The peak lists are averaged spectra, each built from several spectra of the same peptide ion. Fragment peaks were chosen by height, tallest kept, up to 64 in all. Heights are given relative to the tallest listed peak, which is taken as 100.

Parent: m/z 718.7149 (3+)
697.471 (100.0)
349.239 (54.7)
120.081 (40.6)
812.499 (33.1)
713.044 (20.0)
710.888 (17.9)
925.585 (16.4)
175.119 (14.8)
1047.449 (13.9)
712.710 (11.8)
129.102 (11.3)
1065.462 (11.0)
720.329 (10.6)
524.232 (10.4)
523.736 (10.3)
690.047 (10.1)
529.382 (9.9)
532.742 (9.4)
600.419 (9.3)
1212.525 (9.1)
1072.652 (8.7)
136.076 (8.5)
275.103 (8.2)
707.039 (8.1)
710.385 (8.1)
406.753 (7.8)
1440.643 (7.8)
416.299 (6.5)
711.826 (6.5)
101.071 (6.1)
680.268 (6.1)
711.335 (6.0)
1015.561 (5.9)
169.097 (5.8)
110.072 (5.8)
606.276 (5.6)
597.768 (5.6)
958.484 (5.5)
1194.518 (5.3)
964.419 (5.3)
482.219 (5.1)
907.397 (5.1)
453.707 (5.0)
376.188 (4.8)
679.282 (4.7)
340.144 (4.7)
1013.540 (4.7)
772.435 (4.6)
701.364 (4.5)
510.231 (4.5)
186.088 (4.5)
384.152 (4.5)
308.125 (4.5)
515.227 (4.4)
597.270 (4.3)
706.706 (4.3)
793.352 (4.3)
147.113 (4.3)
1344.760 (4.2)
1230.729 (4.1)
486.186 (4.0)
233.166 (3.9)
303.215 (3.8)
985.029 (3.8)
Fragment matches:
101.071  a1
110.072  imm. H
120.081  imm. F
169.097  internal PA
175.119  y1
186.088  b2
303.215  y2
340.144  b7-H2O^2
349.239  y6^2
376.188  internal FLD
384.152  b4-H2O
406.753  y7^2
416.299  y3
453.707  b9-H2O^2
482.219  b10-H2O^2
486.186  b5-NH3
529.382  y4
532.742  b11-H2O^2
600.419  y5
606.276  b12-H2O^2
679.282  b7-H2O
680.268  b7-NH3
697.471  y6
712.710  prec-H2O^3
713.044  prec-NH3^3
720.329  b14-H2O^2
793.352  b8-NH3
812.499  y7
907.397  b9-NH3
925.585  y8
964.419  b10-NH3
985.029  y18^2
1013.540  y19^2
1065.462  b11-NH3
1072.652  y9
1212.525  b12-NH3
1230.729  y11
1344.760  y12
1440.643  b14-NH3
Call: QGTDTGHLNGTFLDPALIKR - 99%
Modifications: none | Formula: C94H152N28O30 | Share of listed intensity explained: 73% | Bonds covered: 13 of 19 | Order not shown by the fragments: T3-L8, G10-T11

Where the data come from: The sample originates from Escherichia coli. Fragmentation: HCD.